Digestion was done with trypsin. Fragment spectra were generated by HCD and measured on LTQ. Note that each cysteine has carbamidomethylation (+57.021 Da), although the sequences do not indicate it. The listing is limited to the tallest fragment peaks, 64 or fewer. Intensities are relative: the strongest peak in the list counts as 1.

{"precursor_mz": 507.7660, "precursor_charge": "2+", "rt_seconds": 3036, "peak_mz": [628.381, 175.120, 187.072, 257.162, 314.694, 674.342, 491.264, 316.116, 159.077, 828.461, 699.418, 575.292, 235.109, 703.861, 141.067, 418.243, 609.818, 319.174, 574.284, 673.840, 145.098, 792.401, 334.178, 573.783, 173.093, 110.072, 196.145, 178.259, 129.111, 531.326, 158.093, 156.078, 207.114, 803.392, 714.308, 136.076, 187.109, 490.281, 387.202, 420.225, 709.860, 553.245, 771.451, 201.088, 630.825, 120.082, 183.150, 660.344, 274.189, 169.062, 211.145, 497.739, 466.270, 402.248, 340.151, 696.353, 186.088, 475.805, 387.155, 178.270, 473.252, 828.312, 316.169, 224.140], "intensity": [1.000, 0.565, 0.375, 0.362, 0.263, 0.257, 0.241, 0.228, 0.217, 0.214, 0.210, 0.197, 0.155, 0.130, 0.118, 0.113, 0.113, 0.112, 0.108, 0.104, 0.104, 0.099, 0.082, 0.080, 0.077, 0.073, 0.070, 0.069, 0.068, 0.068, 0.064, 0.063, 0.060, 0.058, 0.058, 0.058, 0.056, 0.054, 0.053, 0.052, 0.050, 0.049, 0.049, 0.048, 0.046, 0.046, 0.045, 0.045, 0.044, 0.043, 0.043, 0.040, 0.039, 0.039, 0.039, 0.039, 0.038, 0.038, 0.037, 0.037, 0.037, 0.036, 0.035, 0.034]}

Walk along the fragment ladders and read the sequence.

Precursor m/z 507.7660, charge 2+, neutral mass 1013.517 Da.

y series (read from the C-terminus; start 19.018, water plus a proton):
y1 175.120: +156.102 = R
y3 319.174: +144.054 = a gap that fits G + S (order open)
y4 418.243: +99.069 = V
y5 531.326: +113.083 = L/I
y6 628.381: +97.055 = P
y7 699.418: +71.037 = A
y8 828.461: +129.043 = E
How far from the last y ion to MH+? 186.06 = a gap that fits W, or A + D, or E + G (order open)

Stepping through the b ions from the N-terminus, beginning from a proton (1.007):
b ion 187.072: +186.065 = a gap that fits W, or A + D, or E + G (order open)
b ion 316.116: +129.044 = E
b ion 387.155: +71.039 = A
b ion 696.353: +309.198 = a gap of unknown composition
Spacing between the final b ion and MH+ minus water: 300.16 = a gap of unknown composition

So far the sequence reads [186.065 Da]EAPLV[144.054 Da]R, with masses in place of the unread parts. L stands for leucine or isoleucine, which have the same mass.

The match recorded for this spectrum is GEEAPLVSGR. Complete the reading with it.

186.065 = GE (calculated 186.064)
144.054 = SG (calculated 144.053)
The peptide's calculated mass is 1013.514 Da.

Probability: 99%
Matched peaks: y1-NH3+ 158.093, a2+ 159.077, b2-H2O+ 169.062, int. EA-CO 173.093, y1+ 175.120, int. PL-CO 183.150, b2+ 187.072, int. VS 187.109, int. EA 201.088, int. PL 211.145, y5-H2O++ 257.162, y6++ 314.694, b3+ 316.116, y3+ 319.174, b4+ 387.155, y4+ 418.243, y5+ 531.326, y6+ 628.381, b7+ 696.353, y7+ 699.418, y8+ 828.461